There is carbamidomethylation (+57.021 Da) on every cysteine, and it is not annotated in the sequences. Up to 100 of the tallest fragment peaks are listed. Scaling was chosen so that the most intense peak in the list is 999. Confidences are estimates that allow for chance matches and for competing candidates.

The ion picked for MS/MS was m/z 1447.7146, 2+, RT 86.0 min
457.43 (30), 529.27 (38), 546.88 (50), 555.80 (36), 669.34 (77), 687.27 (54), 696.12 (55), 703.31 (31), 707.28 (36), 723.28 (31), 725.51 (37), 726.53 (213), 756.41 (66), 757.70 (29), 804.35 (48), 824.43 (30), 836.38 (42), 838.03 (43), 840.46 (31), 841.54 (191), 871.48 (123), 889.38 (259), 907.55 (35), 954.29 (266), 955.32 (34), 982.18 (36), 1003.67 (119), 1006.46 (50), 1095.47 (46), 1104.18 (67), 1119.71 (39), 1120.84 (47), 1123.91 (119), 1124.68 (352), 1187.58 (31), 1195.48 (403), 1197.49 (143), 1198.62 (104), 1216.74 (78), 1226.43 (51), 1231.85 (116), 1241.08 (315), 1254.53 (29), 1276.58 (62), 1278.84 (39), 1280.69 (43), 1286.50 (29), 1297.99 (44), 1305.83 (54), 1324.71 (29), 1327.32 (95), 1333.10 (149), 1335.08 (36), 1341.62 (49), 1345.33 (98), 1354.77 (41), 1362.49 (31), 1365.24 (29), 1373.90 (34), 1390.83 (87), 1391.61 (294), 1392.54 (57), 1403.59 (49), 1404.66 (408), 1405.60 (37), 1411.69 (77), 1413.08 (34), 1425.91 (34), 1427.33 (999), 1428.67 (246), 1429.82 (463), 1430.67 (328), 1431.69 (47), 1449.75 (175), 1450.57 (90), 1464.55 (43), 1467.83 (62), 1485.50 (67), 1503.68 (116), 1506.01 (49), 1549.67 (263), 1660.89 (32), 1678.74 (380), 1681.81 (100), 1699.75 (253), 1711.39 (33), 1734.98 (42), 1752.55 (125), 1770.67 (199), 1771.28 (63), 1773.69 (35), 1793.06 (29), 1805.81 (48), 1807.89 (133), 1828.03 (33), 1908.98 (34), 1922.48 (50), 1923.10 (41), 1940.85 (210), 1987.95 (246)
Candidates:
1. TQLASWSDPTEETGPVAGILDTETLEK[Label:13C(6)] | 0.99
Modified residues: a heavy SILAC label on K27; Molecular formula: C119[13C]6H198N30O48; Calculated monoisotopic mass: 2893.4176 Da; From protein: Plectin (Plec, Q9QXS1); Protein positions: 4409-4435; Organism: Mus musculus; Observed mass: 2893.415 Da
Peak assignments:
1195.48,y11
1678.74,y16
1124.68,y10
1241.08,y23²⁺
1391.61,y13
954.29,y8
1549.67,y15
889.38,b8
1699.75,b16
1428.67,b13-H2O
1987.95,y19-H2O
726.53,y6
1940.85,b19
1770.67,b17
841.54,y7
1333.10,y25²⁺
1197.49,y22²⁺
1807.89,y17
1752.55,b17-H2O
871.48,b8-H2O
1003.67,y19²⁺
1503.68,b14
1681.81,b16-H2O
1345.33,b12
1327.32,b12-H2O
669.34,b6-H2O
1485.50,b14-H2O
756.41,b7-H2O
1392.54,y13 M+1
687.27,b6
955.32,y8 M+1
1908.98,y18
1660.89,y16-H2O
824.43,y7-NH3

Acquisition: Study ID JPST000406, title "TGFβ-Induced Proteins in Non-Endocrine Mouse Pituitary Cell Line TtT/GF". The sample is from Mus musculus. Experimental condition: strain: TtT/GF; material: cultured cells; silac mix: vehicle (light) and SB431542 TGFβ receptor I inhibitor (heavy); fraction: fraction 1. Proteins were proteolysed with trypsin. The mass spectrometer used for acquisition was LTQ Orbitrap. The fragment scans are low resolution (about ±0.5 m/z).